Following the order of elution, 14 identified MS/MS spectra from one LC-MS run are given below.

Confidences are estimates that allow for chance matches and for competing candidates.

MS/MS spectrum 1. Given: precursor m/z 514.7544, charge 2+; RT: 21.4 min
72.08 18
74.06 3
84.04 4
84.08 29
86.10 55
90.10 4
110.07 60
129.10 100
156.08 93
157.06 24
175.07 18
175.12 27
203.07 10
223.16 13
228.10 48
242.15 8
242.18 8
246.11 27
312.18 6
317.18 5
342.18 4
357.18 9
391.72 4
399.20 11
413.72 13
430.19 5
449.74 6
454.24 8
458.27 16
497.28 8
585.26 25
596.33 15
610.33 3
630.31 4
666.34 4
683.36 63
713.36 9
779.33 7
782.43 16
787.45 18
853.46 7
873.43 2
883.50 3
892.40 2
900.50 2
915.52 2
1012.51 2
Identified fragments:
- y1+, 156.08
- H immonium, 110.07
- L/I immonium, 86.10
- K-NH3 immonium, 84.08
- y6+, 585.26
- V immonium, 72.08
- a2+, 175.07
- y8++, 413.72
- y4+, 399.20
- b2+, 203.07
- y7++, 357.18
- y7+, 713.36
- b6+, 630.31
- b9+, 873.43
Candidates:
- SDLKADSGVH | 99%
Share of listed intensity explained: 43%; Cleavages seen: 5 of 9; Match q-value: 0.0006; Measured neutral mass: 1027.494 Da

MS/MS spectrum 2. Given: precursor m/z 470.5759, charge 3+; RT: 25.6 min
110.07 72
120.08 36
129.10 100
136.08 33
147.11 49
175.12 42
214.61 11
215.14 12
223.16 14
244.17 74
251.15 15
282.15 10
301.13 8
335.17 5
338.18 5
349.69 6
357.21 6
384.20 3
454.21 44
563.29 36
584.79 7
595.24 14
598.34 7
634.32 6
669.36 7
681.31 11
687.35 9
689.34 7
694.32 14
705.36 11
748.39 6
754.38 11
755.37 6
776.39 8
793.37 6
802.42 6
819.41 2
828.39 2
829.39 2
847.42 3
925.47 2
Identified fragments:
- y1+, 175.12
- y4+, 563.29
- Y immonium, 136.08
- b7+, 705.36
- y4++, 282.15
- b7-H2O+, 687.35
- b8+, 776.39
- y5+, 634.32
- y2+, 338.18
- b9+, 847.42
Candidates:
- RLSSSSSAAPQYR | 90%
Share of listed intensity explained: 22%; Cleavages seen: 5 of 12; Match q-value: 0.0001; Measured neutral mass: 1408.706 Da

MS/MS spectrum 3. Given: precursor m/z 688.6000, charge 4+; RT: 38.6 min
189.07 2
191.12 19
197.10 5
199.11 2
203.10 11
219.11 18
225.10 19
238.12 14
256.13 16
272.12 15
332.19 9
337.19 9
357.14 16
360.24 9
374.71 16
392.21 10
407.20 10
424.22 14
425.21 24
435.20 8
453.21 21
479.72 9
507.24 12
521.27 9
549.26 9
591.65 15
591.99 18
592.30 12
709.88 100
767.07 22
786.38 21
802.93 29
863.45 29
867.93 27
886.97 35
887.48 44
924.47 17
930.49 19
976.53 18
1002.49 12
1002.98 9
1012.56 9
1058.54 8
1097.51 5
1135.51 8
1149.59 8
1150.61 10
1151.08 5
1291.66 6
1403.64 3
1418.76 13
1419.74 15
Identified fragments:
- y8+, 863.45
- a4+, 425.21
- y22+++, 767.07
- b4+, 453.21
- y9+, 976.53
- y7++, 374.71
- internal-SPS, 272.12
- y13+, 1419.74
- b19++, 1002.49
- y5+, 507.24
- y4+, 392.21
- b9++, 479.72
- b4-H2O+, 435.20
- y12+, 1291.66
Candidates:
- IDSHPSPSHSSTVKDSLIDLKDSSAK | 90%
Share of listed intensity explained: 26%; Cleavages seen: 9 of 25; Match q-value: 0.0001; Measured neutral mass: 2750.371 Da

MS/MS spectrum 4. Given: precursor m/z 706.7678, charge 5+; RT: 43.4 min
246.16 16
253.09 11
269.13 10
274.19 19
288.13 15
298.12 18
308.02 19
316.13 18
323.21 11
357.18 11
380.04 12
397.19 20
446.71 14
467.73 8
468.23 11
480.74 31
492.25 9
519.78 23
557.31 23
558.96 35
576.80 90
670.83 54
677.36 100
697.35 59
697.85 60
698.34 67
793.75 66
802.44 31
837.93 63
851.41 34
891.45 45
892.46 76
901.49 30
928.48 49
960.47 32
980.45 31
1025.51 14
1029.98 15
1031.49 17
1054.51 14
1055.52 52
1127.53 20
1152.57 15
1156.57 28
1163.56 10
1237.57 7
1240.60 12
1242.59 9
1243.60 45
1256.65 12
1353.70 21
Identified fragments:
- y13++, 677.36
- b10++, 576.80
- y16++, 837.93
- b16++, 928.48
- y16+++, 558.96
- y9+, 960.47
- b14++, 802.44
- y9++, 480.74
- b8+, 901.49
- b9++, 519.78
- y13+, 1353.70
- y12+, 1256.65
- internal-PPK, 323.21
Candidates:
- GPLRQTFTHNPLLQHDPSHPPKAPNSNNSSIK | 90%
Share of listed intensity explained: 35%; Cleavages seen: 8 of 31; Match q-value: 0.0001; Measured neutral mass: 3528.803 Da

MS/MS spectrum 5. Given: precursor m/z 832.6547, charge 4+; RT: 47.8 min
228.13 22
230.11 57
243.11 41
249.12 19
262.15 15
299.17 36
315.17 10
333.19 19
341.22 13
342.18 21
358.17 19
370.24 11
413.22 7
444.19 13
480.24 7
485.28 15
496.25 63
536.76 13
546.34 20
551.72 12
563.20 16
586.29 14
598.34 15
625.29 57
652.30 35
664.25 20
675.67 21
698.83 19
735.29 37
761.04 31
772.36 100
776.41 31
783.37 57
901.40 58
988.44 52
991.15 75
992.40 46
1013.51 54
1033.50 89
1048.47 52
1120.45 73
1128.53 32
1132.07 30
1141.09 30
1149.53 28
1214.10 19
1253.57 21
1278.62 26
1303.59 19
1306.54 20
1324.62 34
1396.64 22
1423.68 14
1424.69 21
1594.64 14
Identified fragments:
- y6+, 772.36
- y25+++, 1033.50
- y4+, 496.25
- y7+, 901.40
- b2+, 230.11
- y5+, 625.29
- y8+, 1048.47
- y11++, 652.30
- y9+, 1149.53
- b21++, 1278.62
- b16+++, 675.67
- internal-TF, 249.12
- b3+, 358.17
- y3+, 333.19
- y11+, 1303.59
- b20++, 1214.10
- y2+, 262.15
Candidates:
- TQQYHKEREQPPRFAQPGTFEFEYASR | 90%
Share of listed intensity explained: 41%; Cleavages seen: 11 of 26; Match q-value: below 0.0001; Measured neutral mass: 3326.590 Da

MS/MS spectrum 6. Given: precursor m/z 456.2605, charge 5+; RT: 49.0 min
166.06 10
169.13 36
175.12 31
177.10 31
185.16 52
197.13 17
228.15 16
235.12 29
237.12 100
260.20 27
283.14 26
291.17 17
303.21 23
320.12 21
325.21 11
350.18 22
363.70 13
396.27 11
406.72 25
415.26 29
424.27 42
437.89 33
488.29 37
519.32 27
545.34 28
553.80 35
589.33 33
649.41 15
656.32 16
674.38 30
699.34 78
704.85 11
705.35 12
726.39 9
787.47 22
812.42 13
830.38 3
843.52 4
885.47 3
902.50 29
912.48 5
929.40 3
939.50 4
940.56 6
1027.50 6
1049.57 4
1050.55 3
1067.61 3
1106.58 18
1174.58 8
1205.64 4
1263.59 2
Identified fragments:
- b4+, 424.27
- b9++, 488.29
- y9++, 553.80
- y1+, 175.12
- y5+, 674.38
- b8-H2O++, 415.26
- y7+, 902.50
- y4+, 545.34
- y2+, 303.21
- y6+, 787.47
- internal-GFD, 320.12
- y9+, 1106.58
- b2+, 228.15
- b6+, 649.41
- b6++, 325.21
- a4+, 396.27
- y10+, 1205.64
- y8+, 1049.57
- y7-NH3+, 885.47
Candidates:
- RAPVKPPTQPVGFDLEIEKR | 99%
Share of listed intensity explained: 37%; Cleavages seen: 13 of 19; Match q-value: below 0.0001; Measured neutral mass: 2276.266 Da

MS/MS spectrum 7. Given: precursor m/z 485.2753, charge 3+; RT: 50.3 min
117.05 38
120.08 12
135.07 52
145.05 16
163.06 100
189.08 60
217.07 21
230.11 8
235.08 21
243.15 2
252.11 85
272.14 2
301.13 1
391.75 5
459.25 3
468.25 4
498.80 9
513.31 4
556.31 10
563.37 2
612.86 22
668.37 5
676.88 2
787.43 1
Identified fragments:
- y10++, 612.86
- y9++, 556.31
- y8++, 498.80
- b2+, 230.11
- y11-NH3++, 668.37
- y6++, 391.75
- y4+, 513.31
- y11++, 676.88
Candidates:
- TQIDVDRIPLQR | 90%
Share of listed intensity explained: 13%; Cleavages seen: 6 of 11; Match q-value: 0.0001; Measured neutral mass: 1452.804 Da

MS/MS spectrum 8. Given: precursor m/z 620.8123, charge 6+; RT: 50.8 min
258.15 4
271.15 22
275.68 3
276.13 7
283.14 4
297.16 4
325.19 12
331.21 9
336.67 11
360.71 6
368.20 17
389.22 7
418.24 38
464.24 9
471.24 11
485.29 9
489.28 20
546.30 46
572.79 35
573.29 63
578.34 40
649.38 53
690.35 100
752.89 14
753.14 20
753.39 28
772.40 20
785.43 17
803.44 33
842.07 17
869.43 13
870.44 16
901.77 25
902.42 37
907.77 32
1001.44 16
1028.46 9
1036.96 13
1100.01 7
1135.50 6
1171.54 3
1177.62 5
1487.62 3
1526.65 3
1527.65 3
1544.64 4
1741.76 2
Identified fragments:
- y8+, 690.35
- b6+, 649.38
- y6+, 546.30
- b5+, 578.34
- y4+, 418.24
- y9+, 803.44
- b26+++, 907.77
- b2+, 271.15
- b16++, 772.40
- y5+, 489.28
- y9-H2O+, 785.43
- b3+, 368.20
- b6++, 325.19
- y8-H2O++, 336.67
- y3+, 331.21
- b8++, 389.22
- b7++, 360.71
- internal-LGS, 258.15
Candidates:
- NRPPLAAGANSKGPPDFSSDEEREPTPVLGSGASVGR | 90%
Share of listed intensity explained: 56%; Cleavages seen: 14 of 36; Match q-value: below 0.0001; Measured neutral mass: 3718.830 Da

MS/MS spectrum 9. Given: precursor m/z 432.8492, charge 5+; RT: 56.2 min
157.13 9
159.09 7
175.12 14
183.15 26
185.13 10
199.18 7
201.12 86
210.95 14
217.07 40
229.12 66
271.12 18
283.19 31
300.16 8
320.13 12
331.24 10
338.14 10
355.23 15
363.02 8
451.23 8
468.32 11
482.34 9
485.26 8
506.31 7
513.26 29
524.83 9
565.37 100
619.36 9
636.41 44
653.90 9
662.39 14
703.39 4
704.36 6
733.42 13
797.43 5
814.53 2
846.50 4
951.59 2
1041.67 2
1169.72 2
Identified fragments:
- b4+, 513.26
- b2-NH3+, 271.12
- y3+, 331.24
- y11++, 653.90
- a4+, 485.26
- y13+++, 506.31
- y9+, 1041.67
- y10+, 1169.72
- y7+, 814.53
Candidates:
- MRPQMPIHQNLKELLAIK | 90%
Share of listed intensity explained: 13%; Cleavages seen: 7 of 17; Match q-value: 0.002; Measured neutral mass: 2159.210 Da

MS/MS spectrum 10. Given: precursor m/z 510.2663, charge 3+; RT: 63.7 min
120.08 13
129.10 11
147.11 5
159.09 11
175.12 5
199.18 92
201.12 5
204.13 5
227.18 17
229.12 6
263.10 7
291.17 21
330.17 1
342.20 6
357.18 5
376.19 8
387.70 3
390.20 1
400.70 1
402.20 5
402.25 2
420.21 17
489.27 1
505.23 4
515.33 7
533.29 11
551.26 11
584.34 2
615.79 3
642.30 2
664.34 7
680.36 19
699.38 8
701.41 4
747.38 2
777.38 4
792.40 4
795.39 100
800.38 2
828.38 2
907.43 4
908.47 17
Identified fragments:
- W immonium, 159.09
- y10++, 699.38
- y4+, 515.33
- y1+, 175.12
- y5+, 701.41
- y3+, 402.25
- b5+, 642.30
- b6+, 828.38
Candidates:
- MPREQWWLNLR | 90%
Share of listed intensity explained: 9%; Cleavages seen: 6 of 10; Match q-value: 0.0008; Measured neutral mass: 1527.777 Da

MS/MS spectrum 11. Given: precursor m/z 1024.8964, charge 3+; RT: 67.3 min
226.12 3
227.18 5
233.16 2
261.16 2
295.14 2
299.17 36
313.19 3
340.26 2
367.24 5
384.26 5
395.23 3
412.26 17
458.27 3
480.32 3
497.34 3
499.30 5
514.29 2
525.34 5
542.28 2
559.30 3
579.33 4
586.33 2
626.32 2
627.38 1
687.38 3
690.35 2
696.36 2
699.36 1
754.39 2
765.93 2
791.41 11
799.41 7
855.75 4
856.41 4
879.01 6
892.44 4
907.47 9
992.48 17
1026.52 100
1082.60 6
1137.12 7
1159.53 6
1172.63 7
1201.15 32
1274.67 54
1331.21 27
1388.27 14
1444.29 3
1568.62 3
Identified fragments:
- y22++, 1274.67
- b3+, 299.17
- y21++, 1201.15
- y23++, 1331.21
- b4+, 412.26
- y20++, 1172.63
- y19++, 1137.12
- y15++, 879.01
- b5+, 525.34
- a4+, 384.26
- internal-LL, 227.18
- y25++, 1444.29
- b4-NH3+, 395.23
- a5+, 497.34
- y13++, 765.93
- internal-IF, 261.16
- internal-IF-CO, 233.16
- internal-LLI, 340.26
Candidates:
- GQLLIFGATNWDLIGRKEVPKQQAAYR | 90%
Share of listed intensity explained: 48%; Cleavages seen: 9 of 26; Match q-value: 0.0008; Measured neutral mass: 3071.667 Da

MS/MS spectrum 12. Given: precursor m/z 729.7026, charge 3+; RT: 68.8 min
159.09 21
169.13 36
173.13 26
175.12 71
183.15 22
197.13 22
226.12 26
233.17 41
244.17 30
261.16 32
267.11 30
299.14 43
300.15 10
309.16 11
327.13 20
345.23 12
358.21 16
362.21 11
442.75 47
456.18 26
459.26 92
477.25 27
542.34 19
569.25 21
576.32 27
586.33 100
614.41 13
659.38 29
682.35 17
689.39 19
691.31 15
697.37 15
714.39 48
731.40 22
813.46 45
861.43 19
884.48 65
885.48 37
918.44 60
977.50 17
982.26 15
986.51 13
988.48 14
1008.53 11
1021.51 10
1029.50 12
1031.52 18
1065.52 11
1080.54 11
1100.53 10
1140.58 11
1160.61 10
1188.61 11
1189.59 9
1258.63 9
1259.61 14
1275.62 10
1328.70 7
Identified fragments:
- y5+, 459.26
- y9+, 884.48
- y9++, 442.75
- a2+, 299.14
- y3+, 261.16
- y7+, 659.38
- b3+, 456.18
- b4+, 569.25
- b2+, 327.13
- b5+, 682.35
- y4+, 362.21
- b9-H2O+, 1021.51
- y13-NH3+, 1275.62
Candidates:
- YYELIVNGSYTPQTVPTGGK | 90%
Share of listed intensity explained: 29%; Cleavages seen: 9 of 19; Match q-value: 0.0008; Measured neutral mass: 2186.086 Da

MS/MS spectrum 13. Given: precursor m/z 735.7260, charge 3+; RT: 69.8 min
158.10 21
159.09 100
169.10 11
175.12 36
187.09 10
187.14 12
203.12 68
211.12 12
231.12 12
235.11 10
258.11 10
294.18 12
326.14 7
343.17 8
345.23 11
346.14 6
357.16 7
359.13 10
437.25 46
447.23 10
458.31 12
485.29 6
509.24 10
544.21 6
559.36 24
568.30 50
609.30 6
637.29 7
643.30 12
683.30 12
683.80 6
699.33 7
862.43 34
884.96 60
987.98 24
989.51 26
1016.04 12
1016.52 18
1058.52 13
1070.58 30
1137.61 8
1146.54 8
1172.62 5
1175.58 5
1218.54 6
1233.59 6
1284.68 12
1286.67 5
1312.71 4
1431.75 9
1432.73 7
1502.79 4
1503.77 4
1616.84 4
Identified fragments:
- b16++, 884.96
- y9++, 568.30
- y3+, 437.25
- y1+, 175.12
- b10+, 1070.58
- y17++, 989.51
- b18++, 1016.04
- b2-NH3+, 211.12
- y7++, 447.23
- b3+, 343.17
- b3-NH3+, 326.14
- y10-NH3+, 1233.59
- y5+, 609.30
- b12+, 1312.71
Candidates:
- ARDVTSVLIDLERQGDVYR | 90%
Share of listed intensity explained: 36%; Cleavages seen: 7 of 18; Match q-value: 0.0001; Measured neutral mass: 2204.156 Da

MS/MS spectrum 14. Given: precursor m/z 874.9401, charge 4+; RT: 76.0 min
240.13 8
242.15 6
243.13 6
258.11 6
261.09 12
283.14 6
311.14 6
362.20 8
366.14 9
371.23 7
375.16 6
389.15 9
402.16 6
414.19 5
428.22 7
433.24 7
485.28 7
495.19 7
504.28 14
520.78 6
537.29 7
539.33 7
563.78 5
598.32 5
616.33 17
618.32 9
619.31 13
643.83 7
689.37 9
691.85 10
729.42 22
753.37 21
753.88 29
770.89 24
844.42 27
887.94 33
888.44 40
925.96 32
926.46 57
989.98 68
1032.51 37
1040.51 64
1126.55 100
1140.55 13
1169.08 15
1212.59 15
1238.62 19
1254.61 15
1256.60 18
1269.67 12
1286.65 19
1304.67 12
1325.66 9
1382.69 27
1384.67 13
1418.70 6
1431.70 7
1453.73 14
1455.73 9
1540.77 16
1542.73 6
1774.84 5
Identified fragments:
- y20++, 989.98
- y21++, 1040.51
- y18++ M+1, 888.44
- y18++, 887.94
- y14+, 1382.69
- y17++, 844.42
- y16++, 770.89
- b7+, 729.42
- b14-H2O+, 1286.65
- y12+, 1238.62
- b6+, 616.33
- y16+, 1540.77
- y24++, 1169.08
- y25++, 1212.59
- y5+, 504.28
- y15+, 1453.73
- y6+, 619.31
- y29++, 1384.67
- y23++, 1140.55
- b14+, 1304.67
- y14++, 691.85
- y13+, 1325.66
- y3+, 362.20
- b14-H2O++, 643.83
- b3+, 371.23
- y4+, 433.24
- b11++, 537.29
- internal-ALG, 242.15
- internal-DAA, 258.11
- internal-IE, 243.13
- b6-H2O+, 598.32
- y18+, 1774.84
Candidates:
- KIESSALGSLSSGSLTGFSFSAGSSSLFGKDAAQSK | 99%
Share of listed intensity explained: 55%; Cleavages seen: 20 of 35; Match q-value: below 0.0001; Measured neutral mass: 3495.731 Da

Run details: Material from Mus musculus was analysed. Conditions of this sample: material: nuclear extract; extract: GFP-trap immunoprecipitate. Protein digestion was performed with trypsin. How were the spectra acquired? On Q Exactive HF-X, using HCD.